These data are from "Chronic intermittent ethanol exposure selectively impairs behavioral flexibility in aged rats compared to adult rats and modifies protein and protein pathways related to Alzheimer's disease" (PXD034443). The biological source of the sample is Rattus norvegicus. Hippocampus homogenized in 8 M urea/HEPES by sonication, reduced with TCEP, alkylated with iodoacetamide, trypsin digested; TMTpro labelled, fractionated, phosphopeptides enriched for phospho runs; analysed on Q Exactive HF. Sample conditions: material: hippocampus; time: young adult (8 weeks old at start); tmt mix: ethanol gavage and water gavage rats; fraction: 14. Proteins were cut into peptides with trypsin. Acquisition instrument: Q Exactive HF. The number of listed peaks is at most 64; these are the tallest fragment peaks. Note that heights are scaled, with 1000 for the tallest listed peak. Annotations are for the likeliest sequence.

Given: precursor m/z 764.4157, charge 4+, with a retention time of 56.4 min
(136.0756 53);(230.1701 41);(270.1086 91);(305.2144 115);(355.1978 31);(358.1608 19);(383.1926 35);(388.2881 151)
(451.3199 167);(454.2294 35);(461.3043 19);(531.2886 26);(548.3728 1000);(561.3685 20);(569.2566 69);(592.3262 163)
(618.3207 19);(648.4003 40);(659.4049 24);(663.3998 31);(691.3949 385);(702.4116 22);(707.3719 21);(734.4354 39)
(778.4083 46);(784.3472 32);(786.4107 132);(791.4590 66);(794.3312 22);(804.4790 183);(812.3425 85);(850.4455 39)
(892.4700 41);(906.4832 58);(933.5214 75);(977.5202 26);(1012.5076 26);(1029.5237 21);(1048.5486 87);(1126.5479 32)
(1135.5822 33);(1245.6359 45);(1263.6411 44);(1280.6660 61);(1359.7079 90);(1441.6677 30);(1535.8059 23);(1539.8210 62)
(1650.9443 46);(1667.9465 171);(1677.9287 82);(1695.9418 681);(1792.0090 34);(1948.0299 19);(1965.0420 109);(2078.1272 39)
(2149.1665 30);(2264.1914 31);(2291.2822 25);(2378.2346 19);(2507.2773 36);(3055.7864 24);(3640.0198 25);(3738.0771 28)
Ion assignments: 270.11 [internal PGD], 305.21 [whole tag], 358.16 [internal IED], 383.19 [internal PGDL], 451.32 [y1+], 454.23 [internal PGDLA], 548.37 [y2+], 561.37 [internal QK[+304.2071]], 569.26 [internal PGDLAD], 592.33 [b3+], 648.40 [internal SQK[+304.2071]], 659.40 [y3-H2O+], 663.40 [a4+], 691.39 [b4+], 702.41 [internal K[+304.2071]PGD], 734.44 [y4+], 791.46 [y5+], 804.48 [b5+], 906.48 [y6+], 933.52 [b6+], 977.52 [y7+], 1048.55 [b7+], 1135.58 [b8+], 1245.64 [b9-H2O+], 1263.64 [b9+], 1359.71 [y11+], 1667.95 [a10+], 1677.93 [b10-H2O+], 1695.94 [b10+], 1792.01 [y12+], 1948.03 [b13-NH3+], 1965.04 [b13+], 2078.13 [b14+], 2149.17 [b15+], 2264.19 [b16+], 2378.23 [b18+], 2507.28 [b19+]
Best candidate: [+304.2071]-GTEVIEDSQK[+304.2071]PGDLADGGEPK[+304.2071]
Confidence: 0.99
Elemental formula: C113[13C]21H219N27[15N]6O46 | Calculated mass: 3053.6339 Da | Mass error: -0.1 ppm | Protein match: RCG63141 (Chd9nb, A6KD87) | Protein positions: 8-28 | Precursor neutral mass: 3053.634 Da | Order not shown by the fragments: G1-E3, P11-D13